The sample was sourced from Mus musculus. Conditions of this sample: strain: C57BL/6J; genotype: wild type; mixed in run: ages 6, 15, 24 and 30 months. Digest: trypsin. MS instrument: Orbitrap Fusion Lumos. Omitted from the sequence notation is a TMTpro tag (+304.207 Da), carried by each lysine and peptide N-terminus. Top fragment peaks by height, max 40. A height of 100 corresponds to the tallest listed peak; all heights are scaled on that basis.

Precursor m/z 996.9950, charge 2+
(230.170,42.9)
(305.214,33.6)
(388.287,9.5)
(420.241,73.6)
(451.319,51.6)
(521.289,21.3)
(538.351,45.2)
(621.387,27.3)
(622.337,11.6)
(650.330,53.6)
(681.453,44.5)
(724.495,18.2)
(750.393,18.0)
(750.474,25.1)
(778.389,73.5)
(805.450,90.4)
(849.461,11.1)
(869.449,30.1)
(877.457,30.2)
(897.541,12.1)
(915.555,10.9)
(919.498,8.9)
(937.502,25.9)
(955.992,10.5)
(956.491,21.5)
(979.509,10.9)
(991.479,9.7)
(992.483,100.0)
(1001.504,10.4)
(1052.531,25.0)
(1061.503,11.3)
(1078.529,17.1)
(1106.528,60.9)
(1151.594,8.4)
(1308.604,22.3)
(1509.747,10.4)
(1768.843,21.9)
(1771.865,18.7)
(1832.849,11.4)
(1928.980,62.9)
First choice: DTEQVDNW[+15.9949]M[+15.9949]SK 90%
Formula: C72[13C]14H135N17[15N]4O30S; Calculated monoisotopic mass: 1991.9756 Da; Precursor error: -0.1 ppm; Backbone bonds with an ion: 10 of 10; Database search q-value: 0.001; Taxon: Mus musculus; Measured neutral mass: 1991.975 Da; Stretches of unproven order: none
Matched peaks:
* 992.483 = b6
* 420.241 = b1
* 778.389 = b4
* 1106.528 = b7
* 650.330 = b3
* 451.319 = y1
* 538.351 = y2
* 305.214 = intact tag
* 877.457 = b5
* 869.449 = y4-H2O
* 621.387 = y3-CH4SO
* 937.502 = y5-CH4SO
* 1052.531 = y6-CH4SO
* 1308.604 = b8
* 521.289 = b2
* 750.393 = a4
* 1078.529 = a7
* 622.337 = a3
* 849.461 = a5
* 1001.504 = y5
* 1509.747 = y10-CH4SO
* 1151.594 = y7-CH4SO